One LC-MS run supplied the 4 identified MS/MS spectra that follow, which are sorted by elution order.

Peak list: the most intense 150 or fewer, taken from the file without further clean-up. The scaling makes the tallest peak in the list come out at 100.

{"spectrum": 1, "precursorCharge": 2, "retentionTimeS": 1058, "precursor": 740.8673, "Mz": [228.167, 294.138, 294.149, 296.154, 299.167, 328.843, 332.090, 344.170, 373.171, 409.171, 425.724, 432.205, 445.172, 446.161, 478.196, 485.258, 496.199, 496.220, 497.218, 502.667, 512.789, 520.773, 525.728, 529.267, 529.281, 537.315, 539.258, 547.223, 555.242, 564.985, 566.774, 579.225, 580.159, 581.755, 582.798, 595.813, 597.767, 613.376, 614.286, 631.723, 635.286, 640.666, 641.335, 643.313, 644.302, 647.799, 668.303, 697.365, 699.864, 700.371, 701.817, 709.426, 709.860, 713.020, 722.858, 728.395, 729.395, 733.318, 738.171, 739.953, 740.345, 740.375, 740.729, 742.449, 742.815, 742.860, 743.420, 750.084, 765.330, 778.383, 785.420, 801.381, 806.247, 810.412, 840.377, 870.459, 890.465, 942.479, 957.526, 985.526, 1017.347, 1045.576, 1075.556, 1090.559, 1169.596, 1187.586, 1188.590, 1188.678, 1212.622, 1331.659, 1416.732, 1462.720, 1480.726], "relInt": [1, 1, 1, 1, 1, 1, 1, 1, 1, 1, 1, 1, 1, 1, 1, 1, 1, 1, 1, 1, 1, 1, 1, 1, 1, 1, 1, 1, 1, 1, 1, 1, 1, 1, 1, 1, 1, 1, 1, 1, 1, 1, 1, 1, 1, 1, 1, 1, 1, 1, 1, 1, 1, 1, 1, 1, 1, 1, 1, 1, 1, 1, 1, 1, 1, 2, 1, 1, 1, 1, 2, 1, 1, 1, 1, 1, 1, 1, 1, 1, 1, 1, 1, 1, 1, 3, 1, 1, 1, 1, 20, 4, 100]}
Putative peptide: LREELSGTVSDM[Oxidation]K
Confidence: 90%
Mods: oxidation on M12; Precursor mass error: -2.6 ppm; Explained intensity: 60%; Precursor neutral mass: 1479.720 Da
Fragment ions:
  1480.726 precursor
  1187.586 b11
  785.420 b7
  409.171 y3
  496.199 y4
  840.377 y8
  294.149 y2
  985.526 b9
  432.205 y4-CH4SO
  478.196 y4-H2O
  1169.596 b11-H2O
  597.767 y11-NH3 2+
  1188.590 b11 M+1
  728.395 b6

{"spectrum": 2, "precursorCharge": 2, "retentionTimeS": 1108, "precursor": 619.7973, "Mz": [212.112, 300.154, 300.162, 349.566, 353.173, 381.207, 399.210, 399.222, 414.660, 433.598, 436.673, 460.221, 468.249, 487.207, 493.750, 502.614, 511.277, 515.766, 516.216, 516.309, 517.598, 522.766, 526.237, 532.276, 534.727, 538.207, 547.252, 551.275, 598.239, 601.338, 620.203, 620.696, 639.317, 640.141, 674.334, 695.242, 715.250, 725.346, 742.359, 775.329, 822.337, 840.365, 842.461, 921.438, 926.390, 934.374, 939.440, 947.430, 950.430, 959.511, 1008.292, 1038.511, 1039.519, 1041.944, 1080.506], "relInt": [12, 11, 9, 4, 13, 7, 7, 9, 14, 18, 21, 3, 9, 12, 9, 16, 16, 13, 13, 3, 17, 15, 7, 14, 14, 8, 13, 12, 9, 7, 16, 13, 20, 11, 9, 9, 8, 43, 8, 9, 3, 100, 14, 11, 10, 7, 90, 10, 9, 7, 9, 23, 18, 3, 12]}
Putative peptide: AEVVDSYEAGAK
Confidence: 90%
Mods: none; Precursor mass error: -2.1 ppm; Explained intensity: 39%; Precursor neutral mass: 1237.580 Da
Fragment ions:
  840.365 y8
  939.440 y9
  725.346 y7
  1038.511 y10
  1039.519 y10 M+1
  921.438 y9-H2O
  300.154 b3
  399.222 b4
  381.207 b4-H2O

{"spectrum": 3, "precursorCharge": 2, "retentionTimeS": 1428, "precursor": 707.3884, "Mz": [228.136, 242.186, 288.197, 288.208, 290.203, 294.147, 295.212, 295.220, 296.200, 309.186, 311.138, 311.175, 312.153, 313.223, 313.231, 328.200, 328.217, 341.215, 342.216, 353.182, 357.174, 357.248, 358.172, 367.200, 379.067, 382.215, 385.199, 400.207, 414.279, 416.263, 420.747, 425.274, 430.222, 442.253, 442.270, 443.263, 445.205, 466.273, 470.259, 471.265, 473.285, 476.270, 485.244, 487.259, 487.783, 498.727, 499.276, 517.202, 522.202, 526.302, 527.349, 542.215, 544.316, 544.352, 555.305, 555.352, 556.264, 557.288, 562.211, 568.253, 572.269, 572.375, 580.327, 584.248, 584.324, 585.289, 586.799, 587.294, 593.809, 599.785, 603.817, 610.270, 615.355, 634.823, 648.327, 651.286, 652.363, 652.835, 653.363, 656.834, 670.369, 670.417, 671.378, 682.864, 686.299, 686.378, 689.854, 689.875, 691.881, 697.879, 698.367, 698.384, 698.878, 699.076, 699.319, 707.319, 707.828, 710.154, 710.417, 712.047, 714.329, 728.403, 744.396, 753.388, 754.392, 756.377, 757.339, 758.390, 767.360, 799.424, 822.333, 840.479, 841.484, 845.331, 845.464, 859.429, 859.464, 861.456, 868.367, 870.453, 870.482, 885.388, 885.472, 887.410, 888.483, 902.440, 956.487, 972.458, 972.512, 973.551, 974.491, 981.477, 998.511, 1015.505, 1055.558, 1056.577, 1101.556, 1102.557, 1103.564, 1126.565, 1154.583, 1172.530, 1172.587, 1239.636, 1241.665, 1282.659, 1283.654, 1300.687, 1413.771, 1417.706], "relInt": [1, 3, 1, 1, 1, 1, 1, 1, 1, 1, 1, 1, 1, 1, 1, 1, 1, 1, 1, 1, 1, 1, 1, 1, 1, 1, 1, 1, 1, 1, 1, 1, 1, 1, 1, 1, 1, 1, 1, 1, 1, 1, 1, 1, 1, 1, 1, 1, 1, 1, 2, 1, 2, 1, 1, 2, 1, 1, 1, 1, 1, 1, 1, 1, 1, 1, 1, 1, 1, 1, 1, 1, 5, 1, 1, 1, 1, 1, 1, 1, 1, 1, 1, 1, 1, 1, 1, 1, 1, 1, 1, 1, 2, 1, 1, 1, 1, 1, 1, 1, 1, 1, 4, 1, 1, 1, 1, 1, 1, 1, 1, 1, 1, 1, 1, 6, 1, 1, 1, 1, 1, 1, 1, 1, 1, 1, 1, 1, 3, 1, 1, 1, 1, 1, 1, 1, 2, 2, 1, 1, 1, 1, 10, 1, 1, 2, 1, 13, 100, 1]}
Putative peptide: IKAELDEAQQLR
Confidence: 99%
Mods: none; Precursor mass error: -0.1 ppm; Explained intensity: 82%; Precursor neutral mass: 1412.762 Da
Fragment ions:
  1413.771 precursor
  1300.687 y11
  1172.587 y10
  859.429 y7
  615.355 y5
  744.396 y6
  972.512 y8
  242.186 b2
  544.316 y4
  555.352 b5
  1101.556 y9
  1102.557 y9 M+1
  1282.659 y11-H2O
  698.878 precursor-NH3 2+
  442.270 b4
  1283.654 y11-H2O M+1
  698.384 precursor-H2O 2+
  652.363 b6-H2O
  799.424 b7
  416.263 y3
  1126.565 b10
  670.369 b6
  653.363 b6-H2O M+1
  870.453 b8
  295.212 b3-H2O
  313.223 b3
  998.511 b9
  1103.564 y9 M+2
  586.799 y10 2+
  1154.583 y10-H2O
  288.208 y2
  296.200 b3-NH3
  1239.636 b11
  430.222 y7 2+
  400.207 b7 2+
  981.477 b9-NH3
Likely co-fragmented peptide: EVQSQPVADTPLK [z=2] - b3 357.174, y3 357.248, b5 572.269, y8 840.479

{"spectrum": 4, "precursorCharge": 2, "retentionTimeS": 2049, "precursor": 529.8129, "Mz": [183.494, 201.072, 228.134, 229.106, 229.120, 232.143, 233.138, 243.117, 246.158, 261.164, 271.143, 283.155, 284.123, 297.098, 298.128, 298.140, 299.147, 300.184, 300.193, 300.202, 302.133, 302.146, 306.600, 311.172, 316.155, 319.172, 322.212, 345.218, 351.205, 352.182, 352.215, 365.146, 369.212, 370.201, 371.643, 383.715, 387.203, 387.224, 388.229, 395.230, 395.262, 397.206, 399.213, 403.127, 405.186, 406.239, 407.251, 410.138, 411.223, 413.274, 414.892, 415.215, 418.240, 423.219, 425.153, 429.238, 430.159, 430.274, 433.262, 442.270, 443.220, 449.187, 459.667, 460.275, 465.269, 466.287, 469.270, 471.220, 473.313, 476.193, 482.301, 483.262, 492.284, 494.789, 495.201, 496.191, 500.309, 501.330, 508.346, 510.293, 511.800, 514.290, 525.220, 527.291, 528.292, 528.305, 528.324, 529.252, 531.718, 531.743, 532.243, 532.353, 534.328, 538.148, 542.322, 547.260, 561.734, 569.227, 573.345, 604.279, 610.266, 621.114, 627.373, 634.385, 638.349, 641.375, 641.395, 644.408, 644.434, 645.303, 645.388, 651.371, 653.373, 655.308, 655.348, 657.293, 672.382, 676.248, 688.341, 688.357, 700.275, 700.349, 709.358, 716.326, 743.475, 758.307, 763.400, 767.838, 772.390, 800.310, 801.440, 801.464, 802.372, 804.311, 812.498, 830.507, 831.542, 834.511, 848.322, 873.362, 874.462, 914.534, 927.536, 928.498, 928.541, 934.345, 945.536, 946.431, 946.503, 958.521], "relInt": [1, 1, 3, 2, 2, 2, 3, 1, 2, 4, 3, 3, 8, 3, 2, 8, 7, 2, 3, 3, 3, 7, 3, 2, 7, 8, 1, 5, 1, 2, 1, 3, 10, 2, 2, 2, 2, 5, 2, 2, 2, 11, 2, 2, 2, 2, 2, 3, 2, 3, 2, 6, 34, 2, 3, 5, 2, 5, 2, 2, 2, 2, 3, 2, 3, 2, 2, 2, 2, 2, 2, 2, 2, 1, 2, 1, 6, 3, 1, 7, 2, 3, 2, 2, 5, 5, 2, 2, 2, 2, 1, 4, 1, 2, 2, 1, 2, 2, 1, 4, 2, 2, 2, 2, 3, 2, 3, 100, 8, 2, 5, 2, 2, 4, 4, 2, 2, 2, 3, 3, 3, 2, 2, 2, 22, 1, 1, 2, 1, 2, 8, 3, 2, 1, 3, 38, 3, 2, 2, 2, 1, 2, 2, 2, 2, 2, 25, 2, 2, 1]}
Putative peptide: LDSVLIVSGR
Confidence: 99%
Mods: none; Precursor mass error: -1.8 ppm; Explained intensity: 52%; Precursor neutral mass: 1057.611 Da
Fragment ions:
  644.408 y6
  830.507 y8
  418.240 y4
  945.536 y9
  743.475 y7
  397.206 b4-H2O
  284.123 DSV-H2O internal
  319.172 y3
  298.140 b3-H2O
  316.155 b3
  510.293 b5-H2O
  302.146 y3-NH3
  415.215 b4
  387.224 a4
  514.290 y5-NH3
  300.193 SVL internal
  302.133 DSV internal
  413.274 SVLI internal
  641.395 b6
  812.498 y8-H2O
  388.229 a4 M+1
  407.251 y8-NH3 2+
  927.536 y9-H2O
  627.373 y6-NH3
  229.120 b2
  232.143 y2
  928.541 y9-H2O M+1
  928.498 y9-NH3

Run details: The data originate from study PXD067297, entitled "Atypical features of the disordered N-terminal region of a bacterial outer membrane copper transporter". Sample origin: Caulobacter vibrioides NA1000. Sample details: strain: NA1000; medium: PYE. For digestion, trypsin was used. The mass spectrometer was timsTOF Pro.